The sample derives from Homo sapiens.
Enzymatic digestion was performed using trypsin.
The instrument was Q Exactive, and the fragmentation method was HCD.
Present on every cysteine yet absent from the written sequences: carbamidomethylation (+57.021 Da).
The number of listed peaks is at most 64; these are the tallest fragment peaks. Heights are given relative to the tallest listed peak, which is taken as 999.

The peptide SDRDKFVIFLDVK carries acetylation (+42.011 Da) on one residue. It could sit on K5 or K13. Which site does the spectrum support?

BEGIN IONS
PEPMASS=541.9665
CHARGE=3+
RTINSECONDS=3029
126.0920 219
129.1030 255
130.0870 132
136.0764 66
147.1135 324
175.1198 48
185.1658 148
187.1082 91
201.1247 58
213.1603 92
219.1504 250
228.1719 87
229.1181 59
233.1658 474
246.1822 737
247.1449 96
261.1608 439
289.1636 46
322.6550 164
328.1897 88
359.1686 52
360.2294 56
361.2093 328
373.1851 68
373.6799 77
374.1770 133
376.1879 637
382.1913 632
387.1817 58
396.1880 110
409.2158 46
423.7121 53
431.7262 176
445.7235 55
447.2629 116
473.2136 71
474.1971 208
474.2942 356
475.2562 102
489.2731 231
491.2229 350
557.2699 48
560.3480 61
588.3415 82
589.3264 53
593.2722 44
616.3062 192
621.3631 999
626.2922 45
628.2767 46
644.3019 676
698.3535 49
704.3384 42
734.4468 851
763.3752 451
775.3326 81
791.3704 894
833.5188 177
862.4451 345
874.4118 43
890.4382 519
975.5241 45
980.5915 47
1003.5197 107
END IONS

The site that agrees with y5 at 621.3631, y6 at 734.4468 and b6 at 791.3704 is K5 and not K13. Assigned site K5: SDRDK(+42.01)FVIFLDVK.

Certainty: probable
Peak identities: 126.0920 -> immonium K(ac)-NH3, 129.1030 -> y1-H2O, 130.0870 -> y1-NH3, 147.1135 -> y1, 185.1658 -> internal-VI-CO, 201.1247 -> internal-LD-CO, 213.1603 -> internal-VI, 219.1504 -> internal-FV-CO, 228.1719 -> y2-H2O, 229.1181 -> internal-LD, 233.1658 -> internal-IF-CO, 246.1822 -> y2, 247.1449 -> internal-FV, 261.1608 -> internal-IF, 322.6550 -> b5^2+, 328.1897 -> internal-LDV, 359.1686 -> b3, 360.2294 -> internal-FVI, 361.2093 -> y3, 376.1879 -> internal-FLD, 387.1817 -> b6-H2O^2+, 396.1880 -> b6^2+, 445.7235 -> b7^2+, 474.1971 -> b4, 474.2942 -> y4, 475.2562 -> internal-FLDV, 489.2731 -> internal-IFLD, 557.2699 -> internal-DRDK(+42.01), 616.3062 -> a5, 621.3631 -> y5, 626.2922 -> b5-H2O, 644.3019 -> b5, 734.4468 -> y6, 763.3752 -> a6, 791.3704 -> b6, 833.5188 -> y7, 862.4451 -> a7, 890.4382 -> b7, 975.5241 -> a8, 980.5915 -> y8, 1003.5197 -> b8